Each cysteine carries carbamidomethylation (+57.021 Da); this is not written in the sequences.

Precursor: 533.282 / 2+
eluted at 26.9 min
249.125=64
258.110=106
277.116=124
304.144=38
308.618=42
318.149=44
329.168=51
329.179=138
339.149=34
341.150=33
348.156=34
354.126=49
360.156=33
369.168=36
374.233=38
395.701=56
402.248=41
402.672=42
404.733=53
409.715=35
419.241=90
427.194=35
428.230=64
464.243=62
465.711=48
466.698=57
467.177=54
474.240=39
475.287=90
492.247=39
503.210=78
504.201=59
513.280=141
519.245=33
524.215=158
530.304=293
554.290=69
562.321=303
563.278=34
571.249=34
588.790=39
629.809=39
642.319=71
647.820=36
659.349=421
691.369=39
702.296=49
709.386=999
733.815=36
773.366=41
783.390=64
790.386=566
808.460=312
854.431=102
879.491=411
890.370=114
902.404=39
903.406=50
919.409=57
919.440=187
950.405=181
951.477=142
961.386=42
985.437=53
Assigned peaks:
mz,ion
258.11,b3
329.18,internal TGVA
374.23,y4
404.73,y8²⁺
475.29,y5
562.32,y6
691.37,y7-H2O
709.39,y7
808.46,y8
879.49,y9
919.44,b10
Shortlist:
#1 GEAVFSTGVAK (99%)
PTMs: none
Formula: C47H76N12O16
Calculated monoisotopic mass: 1064.5502 Da
Bonds covered: 7 of 10
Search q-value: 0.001

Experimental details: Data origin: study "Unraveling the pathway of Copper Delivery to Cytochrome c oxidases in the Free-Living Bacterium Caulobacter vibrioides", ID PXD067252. Organism: Caulobacter vibrioides NA1000. The sample: strain: NA1000; material: whole cells. Protease used: trypsin. Tandem mass spectra were obtained on timsTOF Pro.